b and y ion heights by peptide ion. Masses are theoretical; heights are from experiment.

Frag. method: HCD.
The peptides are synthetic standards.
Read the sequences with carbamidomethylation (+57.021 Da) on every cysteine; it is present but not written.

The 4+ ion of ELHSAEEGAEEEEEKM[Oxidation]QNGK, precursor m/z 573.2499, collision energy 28
147.113/4 <y1>
204.134/10 <y2>
318.177/2 <y3>
334.156/6 <b6++>
361.187/1 <y6++>
380.193/8 <b3>
398.677/5 <b7++>
425.708/6 <y7++>
427.188/13 <b8++>
446.236/4 <y4>
456.198/3 <y11+++>
462.707/5 <b9++>
467.225/5 <b4>
479.877/5 <y12+++>
490.229/11 <y8++>
498.884/1 <y13+++>
538.262/13 <b5>
554.751/29 <y9++>
593.271/6 <y5>
619.272/62 <y10++>
667.305/38 <b6>
683.793/100 <y11++>
719.312/33 <y12++>
721.366/4 <y6>
747.822/90 <y13++>
796.347/16 <b7>
812.344/19 <y14++>
850.409/4 <y7>
853.369/28 <b8>
924.406/9 <b9>
979.451/4 <y8>
1053.448/1 <b10>
1108.494/1 <y9>

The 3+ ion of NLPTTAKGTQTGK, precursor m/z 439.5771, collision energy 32
147.113/10 <y1>
204.134/13 <y2>
228.134/17 <b2>
305.182/15 <y3>
325.187/1 <b3>
360.206/6 <y7++>
395.725/7 <y8++>
433.241/3 <y4>
446.248/21 <y9++>
496.772/46 <y10++>
527.282/10 <b5>
534.288/5 <y5>
545.299/100 <y11++>
591.310/45 <y6>
601.841/2 <y12++>
719.405/21 <y7>
790.442/20 <y8>
891.489/28 <y9>
992.537/15 <y10>

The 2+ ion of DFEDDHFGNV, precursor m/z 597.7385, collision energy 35
118.086/50 <y1>
232.129/24 <y2>
263.103/100 <b2>
289.151/12 <y3>
392.145/11 <b3>
436.219/13 <y4>
482.178/4 <b8++>
507.172/3 <b4>
573.278/30 <y5>
622.199/4 <b5>
688.305/20 <y6>
759.258/30 <b6>
803.332/43 <y7>
906.326/13 <b7>
932.374/62 <y8>
963.348/19 <b8>
1077.391/15 <b9>

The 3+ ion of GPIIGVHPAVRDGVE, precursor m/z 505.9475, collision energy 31
148.060/8 <y1>
155.081/59 <b2>
268.166/24 <b3>
381.250/3 <b4>
421.722/17 <y8++>
490.251/33 <y9++>
539.786/3 <y10++>
568.296/46 <y11++>
575.278/2 <y5>
624.838/100 <y12++>
674.347/5 <y6>
681.380/53 <y13++>
745.384/6 <y7>
842.437/74 <y8>
979.496/7 <y9>
1135.585/3 <y11>

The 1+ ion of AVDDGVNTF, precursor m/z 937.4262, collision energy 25
171.113/5 <b2>
267.134/6 <y2>
286.140/7 <b3>
381.177/26 <y3>
401.167/15 <b4>
458.188/100 <b5>
480.245/5 <y4>
537.267/8 <y5>
557.257/97 <b6>
652.294/7 <y6>
671.299/40 <b7>
767.321/12 <y7>
772.347/67 <b8>
866.389/2 <y8>

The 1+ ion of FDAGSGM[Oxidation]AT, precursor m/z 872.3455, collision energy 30
263.103/66 <b2>
338.138/100 <y3>
395.159/39 <y4>
478.193/35 <b5>
539.213/40 <y6>
610.250/49 <y7>
682.250/78 <b7>
725.277/27 <y8>
753.287/51 <b8>

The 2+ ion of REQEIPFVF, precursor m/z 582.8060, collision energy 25
166.086/25 <y1>
265.155/19 <y2>
328.672/7 <b5++>
377.198/37 <b6++>
450.732/9 <b7++>
500.267/10 <b8++>
509.276/23 <y4>
543.252/6 <b4>
656.336/81 <b5>
900.457/100 <b7>
999.526/34 <b8>

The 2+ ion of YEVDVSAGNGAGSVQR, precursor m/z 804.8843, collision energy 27
175.119/5 <y1>
293.113/52 <b2>
303.178/5 <y2>
392.182/11 <b3>
402.246/2 <y3>
489.278/3 <y4>
502.249/2 <y11++>
507.209/35 <b4>
546.299/13 <y5>
551.784/3 <y12++>
606.277/10 <b5>
617.337/5 <y6>
658.831/5 <y14++>
674.358/15 <y7>
693.309/4 <b6>
764.346/3 <b7>
788.401/11 <y8>
821.368/1 <b8>
845.422/50 <y9>
916.460/35 <y10>
935.411/1 <b9>
1003.492/100 <y11>
1102.560/18 <y12>
1217.587/32 <y13>
1316.655/17 <y14>

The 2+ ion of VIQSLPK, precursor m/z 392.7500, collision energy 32
147.113/9 <y1>
213.160/11 <b2>
244.166/100 <y2>
341.218/1 <b3>
343.216/2 <y6++>
357.250/10 <y3>
444.282/14 <y4>
572.340/35 <y5>
685.424/16 <y6>

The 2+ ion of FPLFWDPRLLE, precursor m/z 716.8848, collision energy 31
148.060/1 <y1>
245.128/17 <b2>
358.213/18 <b3>
505.281/6 <b4>
627.382/100 <y5>
643.351/12 <y10++>
691.360/2 <b5>
742.409/4 <y6>
806.387/10 <b6>
928.489/13 <y7>
1075.557/19 <y8>
1188.641/12 <y9>
1285.694/2 <y10>